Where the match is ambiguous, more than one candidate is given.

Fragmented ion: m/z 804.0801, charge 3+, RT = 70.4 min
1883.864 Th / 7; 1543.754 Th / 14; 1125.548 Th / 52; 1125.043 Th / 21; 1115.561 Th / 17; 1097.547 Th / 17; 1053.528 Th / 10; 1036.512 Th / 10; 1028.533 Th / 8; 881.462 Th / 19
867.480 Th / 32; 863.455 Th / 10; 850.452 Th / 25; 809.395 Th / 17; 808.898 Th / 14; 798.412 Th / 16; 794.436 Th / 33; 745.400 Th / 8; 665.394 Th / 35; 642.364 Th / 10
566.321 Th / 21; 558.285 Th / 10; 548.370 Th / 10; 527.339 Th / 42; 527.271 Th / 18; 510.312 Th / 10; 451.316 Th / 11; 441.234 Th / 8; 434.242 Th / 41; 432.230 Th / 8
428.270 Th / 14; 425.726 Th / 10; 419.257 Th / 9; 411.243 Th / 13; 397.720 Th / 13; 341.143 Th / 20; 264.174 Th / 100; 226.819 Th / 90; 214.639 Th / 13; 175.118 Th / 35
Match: [TMTpro]-GGFVESFSLEGEPQDVPRR [confident, 99%]
Modifications: a TMTpro tag on the N-terminus
Intensity explained: 74%
Backbone bonds with an ion: 13 of 18
Source protein: Mannose-6-phosphate isomerase (manA, Q6MJ64)
Residues: 27-45
Protein's organism: Bdellovibrio bacteriovorus
Neutral mass: 2409.218 Da
Assignments:
1883.864 Th / 7 (b15+); 1543.754 Th / 14 (b12+); 1125.548 Th / 52 (?); 1125.043 Th / 21 (?); 1115.561 Th / 17 (b8+); 1097.547 Th / 17 (b8-H2O+); 1053.528 Th / 10 (y9+); 1036.512 Th / 10 (y9-NH3+); 1028.533 Th / 8 (b7+); 881.462 Th / 19 (b6+)
867.480 Th / 32 (y7+); 863.455 Th / 10 (b6-H2O+); 850.452 Th / 25 (y7-NH3+); 809.395 Th / 17 (y14++ 13C); 808.898 Th / 14 (y14++); 798.412 Th / 16 (precursor-NH3+++); 794.436 Th / 33 (b5+); 745.400 Th / 8 (?); 665.394 Th / 35 (b4+); 642.364 Th / 10 (y5+)
566.321 Th / 21 (b3+); 558.285 Th / 10 (?); 548.370 Th / 10 (?); 527.339 Th / 42 (y4+); 527.271 Th / 18 (y9++); 510.312 Th / 10 (y4-NH3+); 451.316 Th / 11 (?); 441.234 Th / 8 (?); 434.242 Th / 41 (y7++); 432.230 Th / 8 (?)
428.270 Th / 14 (y3+); 425.726 Th / 10 (y7-NH3++); 419.257 Th / 9 (b2+); 411.243 Th / 13 (y3-NH3+); 397.720 Th / 13 (?); 341.143 Th / 20 (PQD internal); 264.174 Th / 100 (y4++); 226.819 Th / 90 (?); 214.639 Th / 13 (y3++); 175.118 Th / 35 (y1+)

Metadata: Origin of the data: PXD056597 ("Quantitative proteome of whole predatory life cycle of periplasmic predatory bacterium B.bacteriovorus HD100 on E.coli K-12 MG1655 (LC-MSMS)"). The origin of the sample is Bdellovibrio bacteriovorus HD100. Recorded for this sample: strain: HD100 and K-12 MG1655; material: cell pellet; genotype: wild type; medium: Ca/HEPES buffer. Enzyme used for proteolysis: trypsin. The instrument in this experiment was Orbitrap Fusion Lumos.